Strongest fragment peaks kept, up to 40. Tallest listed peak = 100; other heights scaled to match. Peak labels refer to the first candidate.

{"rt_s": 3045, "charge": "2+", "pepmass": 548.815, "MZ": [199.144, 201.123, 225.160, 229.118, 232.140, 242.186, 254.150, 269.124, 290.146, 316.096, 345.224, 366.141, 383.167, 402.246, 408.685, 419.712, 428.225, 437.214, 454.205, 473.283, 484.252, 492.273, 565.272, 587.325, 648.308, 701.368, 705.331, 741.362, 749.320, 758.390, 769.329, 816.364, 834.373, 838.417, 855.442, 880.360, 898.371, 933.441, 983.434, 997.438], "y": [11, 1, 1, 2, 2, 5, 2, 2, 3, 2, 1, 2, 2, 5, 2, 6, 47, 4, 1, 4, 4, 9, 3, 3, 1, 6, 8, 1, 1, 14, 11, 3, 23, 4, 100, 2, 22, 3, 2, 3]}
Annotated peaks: y2 232.14 | y3 345.22 | y4 402.25 | y5 473.28 | y6 587.33 | y7 701.37 | y8 758.39 | y9 855.44 | y9(2+) 428.23 | y10(2+) 492.27 | b2 242.19 | y8-NH3 741.36 | y9-NH3 838.42 | y9-NH3(2+) 419.71 | b2-NH3 225.16 | PGN internal 269.12 | PGNN internal 383.17 | PGNNA internal 454.21
Candidates:
- IKPGNNAGLGR	0.99
Modified residues: none; Calculated monoisotopic mass: 1095.6149 Da; Intensity explained: 65%; Backbone bonds with an ion: 9 of 10; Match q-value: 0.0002; Protein: Large ribosomal subunit protein bL27 (rpmA, Q8KCB7); Protein's organism: Chlorobaculum tepidum; Observed mass: 1095.615 Da; Cleavage: one end was not made by the enzyme; Order taken from the database: G10-R11

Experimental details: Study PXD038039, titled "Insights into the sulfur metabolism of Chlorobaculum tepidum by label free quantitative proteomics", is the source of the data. Sampled organism(s): Chlorobaculum tepidum TLS. Conditions of this sample: material: whole cell lysate; time: 20 hours post incubation. The protease used was trypsin. Note that fragmentation was by HCD.